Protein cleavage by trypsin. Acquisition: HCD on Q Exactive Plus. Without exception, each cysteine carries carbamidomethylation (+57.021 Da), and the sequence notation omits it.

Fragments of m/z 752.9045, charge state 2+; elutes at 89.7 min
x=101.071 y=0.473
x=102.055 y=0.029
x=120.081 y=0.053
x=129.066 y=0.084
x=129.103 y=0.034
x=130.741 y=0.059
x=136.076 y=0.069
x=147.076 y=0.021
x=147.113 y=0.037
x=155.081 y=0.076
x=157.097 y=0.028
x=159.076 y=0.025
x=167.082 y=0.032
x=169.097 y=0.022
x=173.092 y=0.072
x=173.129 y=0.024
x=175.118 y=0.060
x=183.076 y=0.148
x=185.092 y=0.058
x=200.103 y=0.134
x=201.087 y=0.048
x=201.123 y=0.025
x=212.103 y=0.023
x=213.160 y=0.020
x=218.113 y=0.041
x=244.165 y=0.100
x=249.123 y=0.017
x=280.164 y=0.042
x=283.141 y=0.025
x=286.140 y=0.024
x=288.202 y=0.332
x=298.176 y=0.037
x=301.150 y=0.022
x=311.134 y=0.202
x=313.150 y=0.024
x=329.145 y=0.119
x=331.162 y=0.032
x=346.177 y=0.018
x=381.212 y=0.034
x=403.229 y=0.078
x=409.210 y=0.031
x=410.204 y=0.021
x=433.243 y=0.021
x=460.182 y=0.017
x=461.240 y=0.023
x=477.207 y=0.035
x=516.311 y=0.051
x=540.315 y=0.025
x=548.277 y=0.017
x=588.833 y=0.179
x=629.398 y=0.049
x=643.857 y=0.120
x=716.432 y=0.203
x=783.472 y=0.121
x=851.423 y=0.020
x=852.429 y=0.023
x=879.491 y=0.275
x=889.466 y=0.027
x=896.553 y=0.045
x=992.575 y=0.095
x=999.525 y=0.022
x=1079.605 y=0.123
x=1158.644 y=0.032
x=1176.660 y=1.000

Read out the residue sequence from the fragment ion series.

The precursor appears at m/z 752.9045 with charge 2+; its neutral mass is 1503.794 Da.

y series, read from the C-terminus, beginning at water plus a proton (19.018):
y1 175.118: +156.100 = R
y2 288.202: +113.084 = L/I
y3 403.229: +115.027 = D
y4 516.311: +113.082 = L/I
y5 629.398: +113.087 = L/I
y6 716.432: +87.034 = S
y7 879.491: +163.059 = Y
y8 992.575: +113.084 = L/I
y9 1079.605: +87.030 = S
y10 1176.660: +97.055 = P
From: last y ion; to: whole peptide (MH+); difference: 328.14 = a gap of unknown composition

Start at 1.007 (a proton) and follow the b series from the N-terminus:
b2 201.087: +200.080 = a gap that may be A + E (this step gives no order)
b3 329.145: +128.058 = Q

Sequence with mass gaps: [200.080 Da]QPSLYSLLDLR. I and L are not distinguished.

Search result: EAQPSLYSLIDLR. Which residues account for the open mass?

- EA: calculated 200.080, observed 200.080
The peptide's calculated mass is 1503.793 Da.

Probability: 99%
Interpreted peaks: imm(Q) 101.07; a_1 102.06; imm(Y) 136.08; PS-CO internal 157.10; PS-H2O internal 167.08; a_2 173.09; SL-CO internal 173.13; y_1 175.12; b_2-H2O 183.08; PS internal 185.09; AQ internal 200.10; b_2 201.09; SL internal 201.12; PSL-H2O internal 280.16; y_2 288.20; PSL internal 298.18; a_3 301.15; b_3-H2O 311.13; QPS internal 313.15; b_3 329.15; y_3 403.23; PSLY internal 461.24; y_4 516.31; y_10^2 588.83; y_5 629.40; y_11-H2O^2 643.86; y_6 716.43; y_7 879.49; y_8 992.58; y_9 1079.61; y_10-H2O 1158.64; y_10 1176.66